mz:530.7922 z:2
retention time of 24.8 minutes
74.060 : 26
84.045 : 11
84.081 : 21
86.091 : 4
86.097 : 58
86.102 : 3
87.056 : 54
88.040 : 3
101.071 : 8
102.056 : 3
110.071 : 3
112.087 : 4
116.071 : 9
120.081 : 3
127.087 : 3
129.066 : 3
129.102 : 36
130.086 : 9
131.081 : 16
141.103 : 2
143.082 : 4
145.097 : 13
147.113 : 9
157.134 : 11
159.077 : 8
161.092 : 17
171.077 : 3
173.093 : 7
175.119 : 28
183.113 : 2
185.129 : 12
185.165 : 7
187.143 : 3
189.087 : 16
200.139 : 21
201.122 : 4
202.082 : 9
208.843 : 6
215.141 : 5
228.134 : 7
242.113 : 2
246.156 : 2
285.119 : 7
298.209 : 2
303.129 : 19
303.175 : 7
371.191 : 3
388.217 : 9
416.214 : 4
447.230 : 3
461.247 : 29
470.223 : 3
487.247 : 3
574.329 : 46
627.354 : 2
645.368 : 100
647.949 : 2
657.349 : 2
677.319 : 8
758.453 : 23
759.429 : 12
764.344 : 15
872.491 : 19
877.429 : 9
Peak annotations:
y1	175.119
y2	246.156
y4	461.247
y5	574.329
y6	645.368
y7	758.453
y8	872.491
b2	189.087
b3	303.129
b4	416.214
b5	487.247
y6-18	627.354
b2-18	171.077
b3-18	285.119
b5-17	470.223
a1	74.060
a2	161.092
a4	388.217
internal IA-28	157.134
internal LS-18	183.113
internal IA	185.129
internal NI-28	200.139
internal LS	201.122
internal SN	202.082
internal NI	228.134
immonium Q-17	84.045
immonium L/I	86.097
immonium N	87.056
immonium Q	101.071
immonium R-17	112.087
Top candidate: TSNIALSQAR
Conf.: 0.99
Modifications: none
Calculated monoisotopic mass: 1059.5673 Da
Share of listed intensity explained: 69%
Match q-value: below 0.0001
Precursor neutral mass: 1059.570 Da

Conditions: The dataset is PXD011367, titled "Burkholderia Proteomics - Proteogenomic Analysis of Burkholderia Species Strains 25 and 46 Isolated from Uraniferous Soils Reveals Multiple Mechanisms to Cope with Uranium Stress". organism=Burkholderia sp. H5.7(2011). Conditions of this sample: strain: SRS-46; genome: SAMN08567954; material: cells; treatment: uranyl nitrate; dose: 1000 µM uranium; time: 1 day; medium: 4 M medium with 0.04% yeast extract. Enzyme: trypsin. Instrument used: Q Exactive.